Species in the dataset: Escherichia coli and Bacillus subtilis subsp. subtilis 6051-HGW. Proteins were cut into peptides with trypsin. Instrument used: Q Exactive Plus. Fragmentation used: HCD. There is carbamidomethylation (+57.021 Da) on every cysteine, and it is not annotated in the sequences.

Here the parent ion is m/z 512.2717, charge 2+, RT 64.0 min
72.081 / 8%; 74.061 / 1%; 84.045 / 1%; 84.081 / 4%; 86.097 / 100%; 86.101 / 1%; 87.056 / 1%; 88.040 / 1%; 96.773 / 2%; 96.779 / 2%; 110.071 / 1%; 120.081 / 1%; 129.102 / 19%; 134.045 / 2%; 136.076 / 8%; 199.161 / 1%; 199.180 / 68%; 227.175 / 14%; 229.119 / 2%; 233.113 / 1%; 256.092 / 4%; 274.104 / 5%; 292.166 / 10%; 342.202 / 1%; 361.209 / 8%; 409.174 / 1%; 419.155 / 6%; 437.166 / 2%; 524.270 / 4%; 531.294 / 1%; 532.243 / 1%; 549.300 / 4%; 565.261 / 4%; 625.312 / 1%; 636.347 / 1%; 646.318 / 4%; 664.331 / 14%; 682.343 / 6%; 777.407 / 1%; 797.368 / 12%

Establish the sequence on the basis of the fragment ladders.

The precursor at m/z 512.2717 with charge 2+ has a neutral mass of 1022.529 Da.

Reading from the C-terminal end, the y series starts at water plus a proton (19.018):
y1 134.045: +115.027 = D
y2 233.113: +99.068 = V
y3 361.209: +128.096 = K
y4 524.270: +163.061 = Y
y5 625.312: +101.042 = T
y6 682.343: +57.031 = G
y7 797.368: +115.025 = D
From the final y ion to the whole peptide (MH+): 226.17 = a mass that would fit L/I + L/I

Reading the b ions from the N-terminus, with a proton (1.007) as the start:
b2 227.175: +226.168 = a mass that would fit L/I + L/I
b3 342.202: +115.027 = D

Putting the steps together: (226.168 Da)DGTYKVD. This is not a full sequence.

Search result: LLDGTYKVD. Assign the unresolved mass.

LL weighs 226.168, for the gap of 226.168.
Peptide mass: 1022.528 Da (calculated).

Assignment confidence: 0.99
Peak labels: 86.097 imm L/I; 199.180 a2; 227.175 b2; 664.331 y6-H2O; 797.368 y7; 292.166 internal-YK; 136.076 imm Y; 72.081 imm V; 361.209 y3; 682.343 y6; 274.104 internal-DGT; 256.092 internal-DGT-H2O; 84.081 imm K-NH3; 524.270 y4; 134.045 y1; 437.166 internal-DGTY; 229.119 internal-LD; 88.040 imm D; 342.202 b3; 233.113 y2; 74.061 imm T; 625.312 y5